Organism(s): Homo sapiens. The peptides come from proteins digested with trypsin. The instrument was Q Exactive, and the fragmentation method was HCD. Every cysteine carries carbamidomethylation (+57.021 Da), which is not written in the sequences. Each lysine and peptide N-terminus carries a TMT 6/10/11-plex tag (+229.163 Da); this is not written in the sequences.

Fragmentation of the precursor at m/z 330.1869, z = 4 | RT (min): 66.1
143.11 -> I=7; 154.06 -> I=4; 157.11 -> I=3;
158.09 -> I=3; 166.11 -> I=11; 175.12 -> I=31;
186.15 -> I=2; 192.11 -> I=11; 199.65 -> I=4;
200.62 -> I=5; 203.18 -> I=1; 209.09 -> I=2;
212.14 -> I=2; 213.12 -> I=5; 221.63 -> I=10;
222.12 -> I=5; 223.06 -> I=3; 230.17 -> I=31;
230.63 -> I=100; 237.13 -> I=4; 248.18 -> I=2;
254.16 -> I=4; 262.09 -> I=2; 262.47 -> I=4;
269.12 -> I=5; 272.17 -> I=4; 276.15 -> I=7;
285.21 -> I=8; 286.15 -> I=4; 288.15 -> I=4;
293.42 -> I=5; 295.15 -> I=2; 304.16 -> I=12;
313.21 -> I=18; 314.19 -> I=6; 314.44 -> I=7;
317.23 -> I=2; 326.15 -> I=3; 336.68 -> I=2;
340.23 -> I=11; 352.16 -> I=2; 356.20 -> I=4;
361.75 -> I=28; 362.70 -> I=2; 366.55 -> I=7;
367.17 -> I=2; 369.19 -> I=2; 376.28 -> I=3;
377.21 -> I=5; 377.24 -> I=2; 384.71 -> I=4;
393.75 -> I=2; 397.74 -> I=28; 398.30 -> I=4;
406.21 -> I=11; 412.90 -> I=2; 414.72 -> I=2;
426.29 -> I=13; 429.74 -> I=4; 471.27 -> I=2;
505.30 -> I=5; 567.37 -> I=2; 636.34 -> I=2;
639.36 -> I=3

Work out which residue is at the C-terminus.
Arginine (R)

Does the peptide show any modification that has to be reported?
Yes - oxidation on M1.

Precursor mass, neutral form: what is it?
M = (m/z − 1.00728) × 4 = 1316.718 Da.

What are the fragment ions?
230.63 y3++, 175.12 y1, 230.17 tag ion, 313.21 y2-H2O, 426.29 b2-CH4SO, 166.11 y2++, 406.21 y6-NH3++, 221.63 y3-H2O++, 314.19 y2-NH3, 377.21 b1, 222.12 y3-NH3++, 429.74 b5++, 288.15 y4++, 157.11 y1-H2O, 158.09 y1-NH3, 369.19 int PRD, 471.27 y7++, 414.72 y6++

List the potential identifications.
M[Oxidation]LPRDERR [0.99]

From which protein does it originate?
Reticulocalbin-1 (RCN1, Q15293), residues 167 to 174.

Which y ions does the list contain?
y1, y2, y3, y4, y6 and y7.

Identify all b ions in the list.
b1 and b5.

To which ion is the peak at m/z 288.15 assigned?
The ion y4++ accounts for m/z 288.15: the last 4 residues (DERR), charge 2+.